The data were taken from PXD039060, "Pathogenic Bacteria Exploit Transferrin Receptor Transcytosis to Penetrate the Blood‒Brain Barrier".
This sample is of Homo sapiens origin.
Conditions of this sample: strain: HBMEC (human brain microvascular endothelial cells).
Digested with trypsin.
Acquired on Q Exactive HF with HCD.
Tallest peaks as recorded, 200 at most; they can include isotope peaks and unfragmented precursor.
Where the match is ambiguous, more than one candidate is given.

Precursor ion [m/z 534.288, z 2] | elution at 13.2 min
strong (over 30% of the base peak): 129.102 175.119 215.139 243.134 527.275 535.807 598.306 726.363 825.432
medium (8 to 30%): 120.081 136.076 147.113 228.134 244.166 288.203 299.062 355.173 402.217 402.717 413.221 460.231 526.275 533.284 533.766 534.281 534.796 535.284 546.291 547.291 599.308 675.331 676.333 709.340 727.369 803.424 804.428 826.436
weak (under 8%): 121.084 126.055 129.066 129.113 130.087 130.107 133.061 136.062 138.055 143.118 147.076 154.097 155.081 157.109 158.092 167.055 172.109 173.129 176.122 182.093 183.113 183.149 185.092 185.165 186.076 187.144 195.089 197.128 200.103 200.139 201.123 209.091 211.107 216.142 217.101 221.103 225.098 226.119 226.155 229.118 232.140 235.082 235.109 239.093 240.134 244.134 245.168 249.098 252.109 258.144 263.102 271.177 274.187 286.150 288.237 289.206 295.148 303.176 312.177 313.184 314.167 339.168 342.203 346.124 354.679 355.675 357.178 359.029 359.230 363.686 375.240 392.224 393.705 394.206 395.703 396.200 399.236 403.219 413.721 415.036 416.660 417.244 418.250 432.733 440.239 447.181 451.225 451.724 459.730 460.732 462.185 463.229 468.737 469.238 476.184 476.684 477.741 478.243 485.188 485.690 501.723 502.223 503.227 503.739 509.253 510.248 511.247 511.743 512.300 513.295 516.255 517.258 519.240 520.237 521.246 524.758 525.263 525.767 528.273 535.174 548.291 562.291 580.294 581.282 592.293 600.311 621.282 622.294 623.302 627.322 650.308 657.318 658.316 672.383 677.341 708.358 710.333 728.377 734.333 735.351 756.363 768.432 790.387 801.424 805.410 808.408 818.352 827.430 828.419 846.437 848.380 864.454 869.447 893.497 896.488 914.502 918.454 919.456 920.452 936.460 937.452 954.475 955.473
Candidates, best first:
#1 LEVQASQHR - high, 99%
Mods: none
Calculated mass: 1066.5520 Da
Share of listed intensity explained: 38%
Bonds covered: 7 of 8
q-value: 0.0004
Source protein: CAP-Gly domain-containing linker protein 2 (CLIP2, Q9UDT6)
Location: 707-715
Organism: Homo sapiens
Observed mass: 1066.561 Da
Ion assignments: 129.113 -> immonium R, 157.109 -> y1-H2O, 158.092 -> y1-NH3, 172.109 -> internal QA-CO, 175.119 -> y1, 176.122 -> y1 isotope, 200.103 -> internal QA, 200.139 -> internal VQ-CO, 201.123 -> internal EV-CO, 211.107 -> internal EV-H2O, 215.139 -> a2, 216.142 -> a2 isotope, 228.134 -> internal VQ, 229.118 -> internal EV, 243.134 -> b2, 295.148 -> y2-NH3, 312.177 -> y2, 313.184 -> y2 isotope, 339.168 -> internal EVQ-H2O, 342.203 -> b3, 354.679 -> y6-H2O^2, 355.173 -> y6-NH3^2, 355.675 -> y6-NH3^2 isotope, 357.178 -> internal EVQ, 363.686 -> y6^2, 413.221 -> y7^2, 413.721 -> y7^2 isotope, 440.239 -> y3, 468.737 -> y8-H2O^2, 469.238 -> y8-H2O^2 isotope, 477.741 -> y8^2, 478.243 -> y8^2 isotope, 509.253 -> y4-H2O, 510.248 -> y4-NH3, 525.767 -> p-NH3^2, 534.281 -> p^2, 580.294 -> y5-H2O, 581.282 -> y5-NH3, 598.306 -> y5, 599.308 -> y5 isotope, 600.311 -> y5 2nd isotope, 708.358 -> y6-H2O, 709.340 -> y6-NH3, 726.363 -> y6, 727.369 -> y6 isotope, 728.377 -> y6 2nd isotope, 808.408 -> y7-NH3, 825.432 -> y7, 826.436 -> y7 isotope, 936.460 -> y8-H2O, 937.452 -> y8-NH3, 954.475 -> y8, 955.473 -> y8 isotope